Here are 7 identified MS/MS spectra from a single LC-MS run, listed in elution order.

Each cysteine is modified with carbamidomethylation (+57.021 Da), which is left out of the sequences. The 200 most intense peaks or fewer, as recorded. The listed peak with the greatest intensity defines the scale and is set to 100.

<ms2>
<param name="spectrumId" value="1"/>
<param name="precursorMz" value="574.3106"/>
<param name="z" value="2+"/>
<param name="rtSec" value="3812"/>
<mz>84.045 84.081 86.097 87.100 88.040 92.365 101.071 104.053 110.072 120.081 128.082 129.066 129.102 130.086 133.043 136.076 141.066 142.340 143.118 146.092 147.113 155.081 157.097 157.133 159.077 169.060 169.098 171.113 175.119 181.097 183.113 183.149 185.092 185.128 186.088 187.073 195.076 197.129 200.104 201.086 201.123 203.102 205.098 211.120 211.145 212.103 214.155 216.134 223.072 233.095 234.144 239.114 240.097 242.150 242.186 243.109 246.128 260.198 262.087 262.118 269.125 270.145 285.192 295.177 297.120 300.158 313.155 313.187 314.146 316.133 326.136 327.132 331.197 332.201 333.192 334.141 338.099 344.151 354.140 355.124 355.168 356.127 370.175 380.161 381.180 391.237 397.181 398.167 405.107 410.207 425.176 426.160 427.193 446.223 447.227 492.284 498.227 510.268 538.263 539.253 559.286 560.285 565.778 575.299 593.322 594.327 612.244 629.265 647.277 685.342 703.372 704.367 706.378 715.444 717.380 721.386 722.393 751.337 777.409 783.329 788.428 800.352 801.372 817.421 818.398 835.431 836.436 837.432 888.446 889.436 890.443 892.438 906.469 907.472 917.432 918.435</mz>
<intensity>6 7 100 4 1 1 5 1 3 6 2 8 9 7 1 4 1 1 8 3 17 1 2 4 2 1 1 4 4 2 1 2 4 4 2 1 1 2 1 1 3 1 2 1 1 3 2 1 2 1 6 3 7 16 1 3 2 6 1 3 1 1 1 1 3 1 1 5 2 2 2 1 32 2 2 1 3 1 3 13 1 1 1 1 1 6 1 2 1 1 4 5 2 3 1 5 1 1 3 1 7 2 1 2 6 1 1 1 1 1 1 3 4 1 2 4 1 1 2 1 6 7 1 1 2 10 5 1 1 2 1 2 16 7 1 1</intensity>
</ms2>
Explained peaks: 84.045 Q-NH3 immonium, 84.081 K-NH3 immonium, 86.097 L/I immonium, 87.100 L/I immonium 13C, 101.071 a2, 104.053 M immonium, 129.066 b2, 129.102 y1-H2O, 130.086 y1-NH3, 143.118 internal-GI-CO, 147.113 y1, 157.133 internal-IA-CO, 171.113 internal-GI, 185.092 internal-TT-H2O, 185.128 internal-IA, 186.088 internal-AN, 203.102 internal-TT, 214.155 a3, 233.095 internal-TM, 242.150 b3, 242.186 y2-H2O, 243.109 internal-NQ, 260.198 y2, 285.192 a4, 295.177 b4-H2O, 313.187 b4, 314.146 internal-ANQ, 316.133 internal-TTM-H2O, 334.141 internal-TTM, 391.237 y3, 410.207 b5-NH3, 447.227 internal-TTML, 492.284 y4, 538.263 b6-NH3, 704.367 y6-NH3, 721.386 y6, 722.393 y6 13C, 817.421 y7-H2O, 835.431 y7, 836.436 y7 13C, 889.436 y8-NH3, 890.443 y8-NH3 13C, 906.469 y8, 907.472 y8 13C
Top hit: AGIANQTTMLK, high
Bond coverage: 8 of 10
Further peaks fit a co-eluting peptide: QQDAIFDPSK, 2+, precursor 574.78. Ions: 234.144 y2, 331.197 y3, 446.223 y4, 706.378 y6, 777.409 y7, 892.438 y8

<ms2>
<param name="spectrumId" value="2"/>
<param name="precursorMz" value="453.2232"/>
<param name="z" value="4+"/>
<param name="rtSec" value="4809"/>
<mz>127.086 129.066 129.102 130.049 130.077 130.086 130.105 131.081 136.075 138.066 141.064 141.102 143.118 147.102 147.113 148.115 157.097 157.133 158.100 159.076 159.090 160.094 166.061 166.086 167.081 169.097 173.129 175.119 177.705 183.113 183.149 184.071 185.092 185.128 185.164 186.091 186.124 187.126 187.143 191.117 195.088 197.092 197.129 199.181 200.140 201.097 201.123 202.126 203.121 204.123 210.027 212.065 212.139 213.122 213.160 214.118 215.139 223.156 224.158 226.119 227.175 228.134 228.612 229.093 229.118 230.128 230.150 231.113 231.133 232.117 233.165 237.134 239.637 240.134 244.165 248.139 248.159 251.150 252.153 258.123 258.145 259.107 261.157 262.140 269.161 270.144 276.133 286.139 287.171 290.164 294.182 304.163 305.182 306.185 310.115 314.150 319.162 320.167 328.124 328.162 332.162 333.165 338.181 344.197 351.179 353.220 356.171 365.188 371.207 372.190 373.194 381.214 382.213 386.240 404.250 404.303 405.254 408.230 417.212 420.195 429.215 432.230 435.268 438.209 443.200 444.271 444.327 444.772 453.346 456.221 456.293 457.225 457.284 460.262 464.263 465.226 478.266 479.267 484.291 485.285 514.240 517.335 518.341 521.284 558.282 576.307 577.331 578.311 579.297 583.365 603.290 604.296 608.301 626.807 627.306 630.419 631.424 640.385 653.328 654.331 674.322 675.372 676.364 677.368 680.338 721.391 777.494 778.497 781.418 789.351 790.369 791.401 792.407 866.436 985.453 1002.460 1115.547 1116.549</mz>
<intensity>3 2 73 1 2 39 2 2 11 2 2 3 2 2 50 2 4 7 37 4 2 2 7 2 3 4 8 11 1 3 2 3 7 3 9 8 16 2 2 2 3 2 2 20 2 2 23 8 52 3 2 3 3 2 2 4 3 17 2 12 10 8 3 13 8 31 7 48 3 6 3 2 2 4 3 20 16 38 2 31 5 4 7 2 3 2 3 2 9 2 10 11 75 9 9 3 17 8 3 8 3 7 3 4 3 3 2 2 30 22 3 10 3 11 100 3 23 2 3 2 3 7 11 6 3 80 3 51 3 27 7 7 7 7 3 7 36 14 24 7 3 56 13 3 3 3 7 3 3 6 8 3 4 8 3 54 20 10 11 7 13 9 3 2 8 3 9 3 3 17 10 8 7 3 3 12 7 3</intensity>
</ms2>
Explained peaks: 129.102 y1-H2O, 130.086 y1-NH3, 147.113 y1, 148.115 y1 13C, 203.121 a2, 204.123 a2 13C, 228.612 y4++, 231.113 b2, 232.117 b2 13C, 262.140 y2, 286.139 internal-VDA, 310.115 internal-HGD, 319.162 y3, 320.167 y3 13C, 328.162 internal-VNN, 351.179 internal-NVH, 356.171 internal-AFH, 438.209 y4-H2O, 456.221 y4, 457.225 y4 13C, 464.263 internal-NVHL, 558.282 y10++, 603.290 y5, 604.296 y5 13C, 626.807 y11++, 627.306 y11++ 13C, 674.322 y6, 789.351 y7, 791.401 b7-NH3, 792.407 b7-NH3 13C, 985.453 y9-NH3, 1002.460 y9, 1115.547 y10, 1116.549 y10 13C
Top hit: MVNNVHLNVDAFHGDK, high
Bond coverage: 11 of 15

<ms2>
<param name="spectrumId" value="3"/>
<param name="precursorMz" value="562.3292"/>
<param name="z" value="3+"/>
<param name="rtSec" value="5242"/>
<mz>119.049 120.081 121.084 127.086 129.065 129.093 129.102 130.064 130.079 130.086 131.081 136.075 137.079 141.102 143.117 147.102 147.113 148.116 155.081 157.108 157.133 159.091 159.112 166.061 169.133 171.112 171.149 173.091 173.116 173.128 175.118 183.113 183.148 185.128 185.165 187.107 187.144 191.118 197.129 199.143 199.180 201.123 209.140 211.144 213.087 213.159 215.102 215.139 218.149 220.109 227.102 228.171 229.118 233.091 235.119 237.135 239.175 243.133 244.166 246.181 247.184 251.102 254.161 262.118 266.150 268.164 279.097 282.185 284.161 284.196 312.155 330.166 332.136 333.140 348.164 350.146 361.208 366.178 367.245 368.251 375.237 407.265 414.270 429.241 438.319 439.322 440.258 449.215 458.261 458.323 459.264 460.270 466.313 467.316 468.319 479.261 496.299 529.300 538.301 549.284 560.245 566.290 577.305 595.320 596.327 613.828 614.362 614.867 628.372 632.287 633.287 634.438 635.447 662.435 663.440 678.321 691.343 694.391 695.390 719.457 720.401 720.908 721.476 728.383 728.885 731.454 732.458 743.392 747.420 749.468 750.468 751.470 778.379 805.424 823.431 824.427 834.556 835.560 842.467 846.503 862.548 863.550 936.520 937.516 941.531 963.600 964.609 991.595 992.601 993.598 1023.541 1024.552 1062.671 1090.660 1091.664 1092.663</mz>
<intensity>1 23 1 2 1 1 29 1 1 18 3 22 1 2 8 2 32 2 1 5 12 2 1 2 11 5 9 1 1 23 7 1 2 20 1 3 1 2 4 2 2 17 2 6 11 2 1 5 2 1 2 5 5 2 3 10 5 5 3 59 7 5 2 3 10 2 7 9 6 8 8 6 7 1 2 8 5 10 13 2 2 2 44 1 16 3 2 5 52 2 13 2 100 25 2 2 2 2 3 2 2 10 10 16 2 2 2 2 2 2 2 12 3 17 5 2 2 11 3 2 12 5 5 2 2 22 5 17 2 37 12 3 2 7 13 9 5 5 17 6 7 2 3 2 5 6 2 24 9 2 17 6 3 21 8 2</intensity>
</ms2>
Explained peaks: 129.102 y1-H2O, 130.086 y1-NH3, 147.113 y1, 148.116 y1 13C, 159.112 internal-VS-CO, 169.133 internal-VP-CO, 173.128 internal-SI-CO, 175.118 b3-H2O++, 183.113 internal-SI-H2O, 183.148 internal-PL-CO, 185.165 internal-LV-CO, 187.107 internal-VS, 197.129 internal-VP, 201.123 internal-SI, 211.144 internal-PL, 213.087 internal-PD, 213.159 internal-LV, 215.102 internal-DV, 215.139 internal-IE-CO, 228.171 y2-H2O, 229.118 internal-EV, 235.119 internal-HP, 237.135 b2-NH3, 243.133 internal-IE, 246.181 y2, 247.184 y2 13C, 254.161 b2, 266.150 internal-PVS-H2O, 282.185 b5++, 284.161 internal-PVS, 312.155 internal-PDV, 330.166 internal-SIE, 348.164 internal-EVH-H2O, 350.146 internal-HPD, 361.208 y3, 366.178 internal-EVH, 367.245 b3, 368.251 b3 13C, 375.237 b7++, 407.265 internal-PLVP, 438.319 a4, 439.322 a4 13C, 449.215 internal-VHPD, 458.261 y4, 459.264 y4 13C, 460.270 y4 13C2, 466.313 b4, 467.316 b4 13C, 468.319 b4 13C2, 479.261 internal-IEVH, 496.299 b9++, 577.305 y5-H2O, 595.320 y5, 596.327 y5 13C, 614.362 b11++, 614.867 b11++ 13C, 634.438 a6, 635.447 a6 13C, 662.435 b6, 663.440 b6 13C, 694.391 y6, 695.390 y6 13C, 720.401 b13++, 720.908 b13++ 13C, 721.476 a7, 731.454 b7-H2O, 732.458 b7-H2O 13C, 749.468 b7, 750.468 b7 13C, 751.470 b7 13C2, 805.424 y7-H2O, 823.431 y7, 824.427 y7 13C, 834.556 a8, 835.560 a8 13C, 862.548 b8, 863.550 b8 13C, 936.520 y8, 937.516 y8 13C, 963.600 a9, 964.609 a9 13C, 991.595 b9, 992.601 b9 13C, 993.598 b9 13C2, 1023.541 y9, 1024.552 y9 13C, 1062.671 a10, 1090.660 b10, 1091.664 b10 13C, 1092.663 b10 13C2
Top hit: RPLVPVSIEVHPDVK, high
Bond coverage: 13 of 14; Organism: Glycine max

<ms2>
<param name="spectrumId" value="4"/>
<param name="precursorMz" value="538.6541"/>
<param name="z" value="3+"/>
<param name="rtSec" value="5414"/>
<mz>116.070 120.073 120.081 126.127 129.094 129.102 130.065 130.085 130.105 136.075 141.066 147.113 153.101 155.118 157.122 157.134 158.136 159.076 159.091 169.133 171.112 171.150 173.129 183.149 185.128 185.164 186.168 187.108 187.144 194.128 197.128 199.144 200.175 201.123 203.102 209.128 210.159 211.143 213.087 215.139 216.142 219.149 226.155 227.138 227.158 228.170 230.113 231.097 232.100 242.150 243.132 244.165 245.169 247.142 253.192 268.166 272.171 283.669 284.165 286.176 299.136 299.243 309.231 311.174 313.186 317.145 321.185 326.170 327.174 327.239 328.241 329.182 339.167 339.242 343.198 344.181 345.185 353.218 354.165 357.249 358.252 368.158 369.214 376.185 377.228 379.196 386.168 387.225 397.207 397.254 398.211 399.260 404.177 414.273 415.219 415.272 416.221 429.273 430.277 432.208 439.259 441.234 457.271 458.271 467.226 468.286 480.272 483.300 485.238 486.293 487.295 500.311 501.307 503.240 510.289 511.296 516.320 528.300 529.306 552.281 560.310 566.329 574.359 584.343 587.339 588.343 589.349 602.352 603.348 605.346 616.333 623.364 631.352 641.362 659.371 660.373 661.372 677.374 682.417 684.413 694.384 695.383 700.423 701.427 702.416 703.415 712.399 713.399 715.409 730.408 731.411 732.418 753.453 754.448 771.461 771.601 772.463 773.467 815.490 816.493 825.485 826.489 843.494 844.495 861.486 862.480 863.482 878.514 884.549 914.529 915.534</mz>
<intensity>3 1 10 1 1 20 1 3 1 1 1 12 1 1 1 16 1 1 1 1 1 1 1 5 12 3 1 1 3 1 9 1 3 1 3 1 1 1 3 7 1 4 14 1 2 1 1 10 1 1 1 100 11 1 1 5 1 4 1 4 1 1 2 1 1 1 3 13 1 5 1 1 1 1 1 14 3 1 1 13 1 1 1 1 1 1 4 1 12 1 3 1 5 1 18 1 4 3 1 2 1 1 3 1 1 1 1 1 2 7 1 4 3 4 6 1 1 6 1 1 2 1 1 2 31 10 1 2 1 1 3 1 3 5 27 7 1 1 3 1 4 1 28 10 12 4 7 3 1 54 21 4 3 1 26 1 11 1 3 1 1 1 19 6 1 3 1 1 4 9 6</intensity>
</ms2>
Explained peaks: 129.102 y1-H2O, 130.085 y1-NH3, 130.105 y1-H2O 13C, 141.066 internal-TG-H2O, 147.113 y1, 155.118 b3-H2O++, 157.134 internal-AL-CO, 158.136 internal-AL-CO 13C, 159.076 internal-TG, 171.150 internal-VV-CO, 185.128 internal-AL, 187.108 internal-VS, 187.144 internal-LT-CO, 197.128 internal-LT-H2O, 199.144 internal-VV, 200.175 a2, 203.102 internal-TE-CO, 210.159 b2-H2O, 211.143 b2-NH3, 213.087 internal-TE-H2O, 215.139 internal-LT, 216.142 internal-LT 13C, 226.155 y2-H2O, 227.138 y2-NH3, 227.158 y2-H2O 13C, 228.170 b2, 230.113 internal-TGA, 231.097 internal-TE, 232.100 internal-TE 13C, 242.150 b5-H2O++, 243.132 internal-EI, 244.165 y2, 245.169 y2 13C, 268.166 internal-VVS-H2O, 286.176 internal-VVS, 299.243 a3, 309.231 b3-H2O, 313.186 internal-GALA, 317.145 internal-STGA, 321.185 b7-H2O++, 326.170 internal-LTE-H2O, 327.174 internal-LTE-H2O 13C, 327.239 b3, 328.241 b3 13C, 339.242 y3-H2O, 343.198 internal-TGAL, 344.181 internal-LTE, 345.185 internal-LTE 13C, 357.249 y3, 358.252 y3 13C, 377.228 y7-H2O++, 399.260 internal-LALT, 414.273 b4, 415.219 internal-ALTE, 416.221 internal-ALTE 13C, 441.234 internal-TEIP, 468.286 y4-H2O, 486.293 y4, 487.295 y4 13C, 501.307 b5, 574.359 a6, 584.343 b6-H2O, 587.339 y5, 588.343 y5 13C, 589.349 y5 13C2, 602.352 b6, 641.362 b7-H2O, 659.371 b7, 660.373 b7 13C, 661.372 b7 13C2, 682.417 y6-H2O, 700.423 y6, 701.427 y6 13C, 702.416 a8, 703.415 a8 13C, 712.399 b8-H2O, 713.399 b8-H2O 13C, 730.408 b8, 731.411 b8 13C, 732.418 b8 13C2, 753.453 y7-H2O, 771.461 y7, 772.463 y7 13C, 773.467 y7 13C2, 825.485 b9-H2O, 826.489 b9-H2O 13C, 843.494 b9, 844.495 b9 13C, 884.549 y8, 914.529 b10, 915.534 b10 13C
Top hit: KVVSSTGALALTEIPK, high
Bond coverage: 14 of 15

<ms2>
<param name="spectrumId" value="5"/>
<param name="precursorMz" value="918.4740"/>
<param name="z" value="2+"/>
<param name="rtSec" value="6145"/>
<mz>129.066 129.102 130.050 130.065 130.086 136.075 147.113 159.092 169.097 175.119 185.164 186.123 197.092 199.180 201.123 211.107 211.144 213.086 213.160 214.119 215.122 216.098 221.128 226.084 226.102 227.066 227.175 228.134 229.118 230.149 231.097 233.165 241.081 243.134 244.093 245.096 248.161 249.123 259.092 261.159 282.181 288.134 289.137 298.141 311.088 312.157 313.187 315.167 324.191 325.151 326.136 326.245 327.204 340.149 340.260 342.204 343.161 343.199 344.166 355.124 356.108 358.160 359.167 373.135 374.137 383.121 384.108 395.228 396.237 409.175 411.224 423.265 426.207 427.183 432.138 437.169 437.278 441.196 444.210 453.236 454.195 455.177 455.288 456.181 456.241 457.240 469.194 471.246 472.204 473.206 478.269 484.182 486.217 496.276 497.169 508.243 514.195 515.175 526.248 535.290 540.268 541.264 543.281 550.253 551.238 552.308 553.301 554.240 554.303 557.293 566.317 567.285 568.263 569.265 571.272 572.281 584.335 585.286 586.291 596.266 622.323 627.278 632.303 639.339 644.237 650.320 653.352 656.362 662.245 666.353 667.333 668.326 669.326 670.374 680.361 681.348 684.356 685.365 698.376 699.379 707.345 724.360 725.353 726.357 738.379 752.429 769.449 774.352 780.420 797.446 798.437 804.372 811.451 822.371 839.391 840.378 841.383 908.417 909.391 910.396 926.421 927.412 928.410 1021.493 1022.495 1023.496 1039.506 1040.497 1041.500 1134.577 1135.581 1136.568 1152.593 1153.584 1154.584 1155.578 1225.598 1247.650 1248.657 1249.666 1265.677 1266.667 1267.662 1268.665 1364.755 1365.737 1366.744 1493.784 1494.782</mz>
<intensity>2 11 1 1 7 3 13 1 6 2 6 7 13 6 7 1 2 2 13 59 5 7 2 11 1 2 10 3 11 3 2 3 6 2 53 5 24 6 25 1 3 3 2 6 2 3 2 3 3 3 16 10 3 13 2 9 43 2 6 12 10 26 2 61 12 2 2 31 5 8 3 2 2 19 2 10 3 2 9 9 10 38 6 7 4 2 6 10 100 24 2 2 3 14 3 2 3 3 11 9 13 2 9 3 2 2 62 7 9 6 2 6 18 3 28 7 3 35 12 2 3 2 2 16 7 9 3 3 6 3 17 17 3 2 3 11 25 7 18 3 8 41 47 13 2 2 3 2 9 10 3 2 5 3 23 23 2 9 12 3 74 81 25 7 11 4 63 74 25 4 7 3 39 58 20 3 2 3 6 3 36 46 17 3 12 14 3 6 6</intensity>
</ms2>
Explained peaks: 129.102 y1-H2O, 130.086 y1-NH3, 147.113 y1, 185.164 internal-VL-CO, 186.123 a2, 197.092 b2-NH3, 199.180 internal-LL-CO, 201.123 internal-LS, 211.107 internal-EV-H2O, 213.160 internal-VL, 214.119 b2, 215.122 b2 13C, 216.098 internal-NE-CO, 221.128 internal-TF-CO, 226.084 internal-NE-H2O, 227.175 internal-LL, 229.118 internal-EV, 230.149 y2-H2O, 231.097 internal-EE-CO, 241.081 internal-EE-H2O, 244.093 internal-NE, 245.096 internal-NE 13C, 248.161 y2, 249.123 internal-TF, 259.092 internal-EE, 315.167 a3, 324.191 internal-EVL-H2O, 325.151 b3-H2O, 326.136 b3-NH3, 326.245 internal-VLL, 340.149 internal-EEV-H2O, 340.260 internal-LLL, 342.204 internal-EVL, 343.161 b3, 344.166 b3 13C, 355.124 internal-NEE-H2O, 358.160 internal-EEV, 359.167 internal-EEV 13C, 373.135 internal-NEE, 374.137 internal-NEE 13C, 395.228 y3, 444.210 a4, 454.195 b4-H2O, 455.177 b4-NH3, 455.288 internal-EVLL, 456.181 b4-NH3 13C, 471.246 internal-EEVL, 472.204 b4, 473.206 b4 13C, 478.269 y4-H2O, 496.276 y4, 535.290 y5-H2O, 543.281 a5, 553.301 y5, 554.303 y5 13C, 571.272 b5, 572.281 b5 13C, 650.320 y6-NH3, 656.362 a6, 684.356 b6, 685.365 b6 13C, 724.360 y7, 769.449 a7, 780.420 b7-NH3, 797.446 b7, 822.371 y8-NH3, 839.391 y8, 908.417 y9-H2O, 909.391 y9-NH3, 910.396 y9-NH3 13C, 926.421 y9, 1021.493 y10-H2O, 1039.506 y10, 1134.577 y11-H2O, 1152.593 y11, 1248.657 y12-NH3, 1249.666 y12-NH3 13C, 1265.677 y12, 1493.784 y14, 1494.782 y14 13C
Top hit: VNEEVLLLSDGNGTFTK, high
Bond coverage: 14 of 16

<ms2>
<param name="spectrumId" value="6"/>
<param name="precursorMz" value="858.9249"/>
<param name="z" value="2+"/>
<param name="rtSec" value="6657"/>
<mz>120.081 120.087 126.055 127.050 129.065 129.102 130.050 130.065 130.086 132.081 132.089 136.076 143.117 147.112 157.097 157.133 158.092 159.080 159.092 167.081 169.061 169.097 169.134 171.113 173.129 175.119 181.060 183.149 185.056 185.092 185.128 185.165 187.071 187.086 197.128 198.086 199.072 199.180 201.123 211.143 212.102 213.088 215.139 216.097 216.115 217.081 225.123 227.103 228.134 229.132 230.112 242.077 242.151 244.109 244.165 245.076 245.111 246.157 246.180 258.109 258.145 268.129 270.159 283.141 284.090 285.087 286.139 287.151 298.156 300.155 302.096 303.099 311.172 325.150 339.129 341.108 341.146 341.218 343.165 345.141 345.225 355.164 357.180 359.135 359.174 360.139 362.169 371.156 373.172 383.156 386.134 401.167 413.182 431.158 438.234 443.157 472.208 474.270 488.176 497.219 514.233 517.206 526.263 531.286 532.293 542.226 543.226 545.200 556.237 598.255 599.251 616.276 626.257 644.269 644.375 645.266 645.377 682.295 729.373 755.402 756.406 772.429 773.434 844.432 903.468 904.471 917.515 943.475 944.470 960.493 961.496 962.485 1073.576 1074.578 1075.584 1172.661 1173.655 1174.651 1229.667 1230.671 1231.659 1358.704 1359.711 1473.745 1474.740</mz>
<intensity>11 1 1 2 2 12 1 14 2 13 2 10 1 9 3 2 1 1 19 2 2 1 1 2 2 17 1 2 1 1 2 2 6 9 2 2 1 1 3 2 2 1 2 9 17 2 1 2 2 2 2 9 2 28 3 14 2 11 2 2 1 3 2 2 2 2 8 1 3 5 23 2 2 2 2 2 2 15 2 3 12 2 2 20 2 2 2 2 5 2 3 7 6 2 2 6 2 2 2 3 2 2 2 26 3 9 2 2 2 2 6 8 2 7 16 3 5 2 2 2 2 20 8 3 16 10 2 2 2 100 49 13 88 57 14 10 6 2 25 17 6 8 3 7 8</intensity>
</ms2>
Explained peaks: 129.102 internal-GV-CO, 143.117 internal-LG-CO, 157.097 internal-GV, 158.092 y1-NH3, 159.092 W immonium, 169.061 internal-EG-H2O, 171.113 internal-LG, 175.119 y1, 187.071 internal-EG, 216.115 a2, 217.081 internal-DE-CO, 229.132 y2-NH3, 242.151 internal-QI, 244.109 b2, 245.076 internal-DE, 245.111 b2 13C, 246.157 y2, 268.129 internal-EGV-H2O, 284.090 internal-DEG-H2O, 286.139 internal-EGV, 300.155 internal-IGE, 302.096 internal-DEG, 303.099 internal-DEG 13C, 345.225 y3, 357.180 internal-GEVA, 359.135 b3, 360.139 b3 13C, 401.167 internal-DEGV, 431.158 internal-WDE, 474.270 y4, 488.176 b4, 517.206 a5, 531.286 y5, 532.293 y5 13C, 545.200 b5, 616.276 a6, 626.257 b6-H2O, 644.269 b6, 644.375 y6, 645.377 y6 13C, 755.402 y7-NH3, 756.406 y7-NH3 13C, 772.429 y7, 773.434 y7 13C, 903.468 y8, 904.471 y8 13C, 943.475 y9-NH3, 960.493 y9, 961.496 y9 13C, 1073.576 y10, 1074.578 y10 13C, 1075.584 y10 13C2, 1172.661 y11, 1173.655 y11 13C, 1174.651 y11 13C2, 1229.667 y12, 1230.671 y12 13C, 1358.704 y13, 1359.711 y13 13C, 1473.745 y14, 1474.740 y14 13C
Top hit: GWDEGVLGMQIGEVAR, high
Bond coverage: 14 of 15

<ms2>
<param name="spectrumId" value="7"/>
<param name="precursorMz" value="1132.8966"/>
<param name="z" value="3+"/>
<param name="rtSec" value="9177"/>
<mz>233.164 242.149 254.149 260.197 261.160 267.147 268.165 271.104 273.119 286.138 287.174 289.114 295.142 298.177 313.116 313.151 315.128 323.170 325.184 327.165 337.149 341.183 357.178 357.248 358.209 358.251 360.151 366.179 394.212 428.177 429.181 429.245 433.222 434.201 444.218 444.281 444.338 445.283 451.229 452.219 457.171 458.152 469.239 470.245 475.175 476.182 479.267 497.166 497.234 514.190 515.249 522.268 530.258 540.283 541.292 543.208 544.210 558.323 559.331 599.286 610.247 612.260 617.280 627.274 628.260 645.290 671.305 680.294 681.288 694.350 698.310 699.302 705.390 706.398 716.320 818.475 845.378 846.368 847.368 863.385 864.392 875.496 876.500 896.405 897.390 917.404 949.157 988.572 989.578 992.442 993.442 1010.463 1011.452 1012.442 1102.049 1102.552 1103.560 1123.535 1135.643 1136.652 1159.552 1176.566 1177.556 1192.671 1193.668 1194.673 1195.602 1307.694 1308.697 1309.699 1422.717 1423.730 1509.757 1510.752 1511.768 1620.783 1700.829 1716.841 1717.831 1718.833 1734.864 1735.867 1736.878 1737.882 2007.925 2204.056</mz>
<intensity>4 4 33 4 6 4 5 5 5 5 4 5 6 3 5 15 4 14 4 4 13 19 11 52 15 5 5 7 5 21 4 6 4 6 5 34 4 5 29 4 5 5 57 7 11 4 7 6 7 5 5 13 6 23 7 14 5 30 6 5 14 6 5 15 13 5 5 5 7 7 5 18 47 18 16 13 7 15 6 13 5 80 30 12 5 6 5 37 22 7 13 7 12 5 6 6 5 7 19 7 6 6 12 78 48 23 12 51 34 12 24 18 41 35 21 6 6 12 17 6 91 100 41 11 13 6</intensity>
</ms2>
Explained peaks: 233.164 internal-FL-CO, 242.149 internal-GLA, 254.149 internal-PVG, 260.197 y2, 261.160 internal-FL, 267.147 internal-FF-CO, 268.165 internal-APV, 271.104 b3-H2O, 273.119 internal-NSA, 286.138 internal-DGL, 289.114 b3, 295.142 internal-FF, 298.177 internal-SPL, 313.151 internal-SQP, 325.184 internal-APVG, 341.183 internal-PVGS, 357.178 internal-ADGL, 357.248 y3, 358.251 y3 13C, 360.151 b4, 366.179 internal-AFF, 428.177 internal-PQSD, 429.181 internal-PQSD 13C, 429.245 y8-H2O++, 444.281 y4, 445.283 y4 13C, 457.171 b5-H2O, 458.152 b5-NH3, 469.239 internal-PVGSQ, 470.245 internal-PVGSQ 13C, 475.175 b5, 476.182 b5 13C, 479.267 internal-LAFF, 514.190 b6-H2O, 558.323 y5, 559.331 y5 13C, 627.274 b7-H2O, 628.260 b7-NH3, 645.290 b7, 698.310 b8-H2O, 705.390 y6, 706.398 y6 13C, 716.320 b8, 818.475 y7, 845.378 b9-H2O, 846.368 b9-NH3, 847.368 b9-NH3 13C, 863.385 b9, 864.392 b9 13C, 875.496 y8, 876.500 y8 13C, 988.572 y9, 989.578 y9 13C, 992.442 b10-H2O, 1010.463 b10, 1102.049 y21++, 1102.552 y21++ 13C, 1123.535 b11, 1135.643 y10, 1136.652 y10 13C, 1176.566 b12-H2O, 1177.556 b12-NH3, 1192.671 y11, 1193.668 y11 13C, 1194.673 y11 13C2, 1307.694 y12, 1308.697 y12 13C, 1309.699 y12 13C2, 1422.717 y13, 1423.730 y13 13C, 1509.757 y14, 1510.752 y14 13C, 1511.768 y14 13C2, 1620.783 y15-NH3, 1716.841 y16-H2O, 1717.831 y16-NH3, 1718.833 y16-NH3 13C, 1734.864 y16, 1735.867 y16 13C, 1736.878 y16 13C2, 1737.882 y16 13C3
Top hit: SNSADGLAFFLAPVGSQPQSDDGFLGLFNSPLK, high
Bond coverage: 23 of 32

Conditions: This sample is of Glycine max origin. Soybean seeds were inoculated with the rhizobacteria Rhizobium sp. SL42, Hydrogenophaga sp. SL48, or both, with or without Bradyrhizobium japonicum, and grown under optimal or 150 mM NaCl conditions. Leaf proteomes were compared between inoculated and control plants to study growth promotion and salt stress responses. enzyme=trypsin. Instrument of acquisition: Q Exactive HF.